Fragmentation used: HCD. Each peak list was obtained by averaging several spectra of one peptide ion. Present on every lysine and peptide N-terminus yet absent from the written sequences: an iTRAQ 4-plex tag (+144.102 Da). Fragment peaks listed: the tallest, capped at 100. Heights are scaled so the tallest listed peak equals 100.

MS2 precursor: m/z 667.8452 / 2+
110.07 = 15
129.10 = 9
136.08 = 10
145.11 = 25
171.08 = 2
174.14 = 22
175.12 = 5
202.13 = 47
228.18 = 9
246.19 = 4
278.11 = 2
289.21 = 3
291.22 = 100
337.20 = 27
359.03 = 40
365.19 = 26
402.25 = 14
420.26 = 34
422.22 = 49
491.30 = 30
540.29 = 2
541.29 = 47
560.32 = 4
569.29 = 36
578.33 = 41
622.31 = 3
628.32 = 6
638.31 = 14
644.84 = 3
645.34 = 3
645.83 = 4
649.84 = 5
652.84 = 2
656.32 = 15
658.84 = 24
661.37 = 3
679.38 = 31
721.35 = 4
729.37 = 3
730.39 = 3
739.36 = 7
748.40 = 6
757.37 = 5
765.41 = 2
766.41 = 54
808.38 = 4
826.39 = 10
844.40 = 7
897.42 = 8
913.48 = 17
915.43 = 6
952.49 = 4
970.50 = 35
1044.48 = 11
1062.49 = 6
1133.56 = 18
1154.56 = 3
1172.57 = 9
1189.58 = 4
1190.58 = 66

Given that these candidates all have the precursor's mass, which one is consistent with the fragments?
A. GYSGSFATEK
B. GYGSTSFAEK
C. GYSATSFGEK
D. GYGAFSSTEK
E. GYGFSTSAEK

Answer: E

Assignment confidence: 99%
Peak identities: y_1 at 291.22, y_6 at 766.41, b_3 at 422.22, a_4 at 541.29, b_1 at 202.13, y_4 at 578.33, b_4 at 569.29, y_8 at 970.50, y_2 at 420.26, y_5 at 679.38, y_3 at 491.30, a_2 at 337.20, b_2 at 365.19, tag ion at 145.11, p-18(2+) at 658.84, a_1 at 174.14, y_9 at 1133.56, y_7 at 913.48, b_5 at 656.32, y_2-18 at 402.25, b_5-18 at 638.31, b_9 at 1044.48, Imm-Y at 136.08, b_7-18 at 826.39, b_8-18 at 897.42, b_6-18 at 739.36, b_7 at 844.40, y_6-18 at 748.40, a_5 at 628.32, b_8 at 915.43, b_6 at 757.37, y_8-18 at 952.49, y_4-18 at 560.32, y_5-18 at 661.37, a_6 at 729.37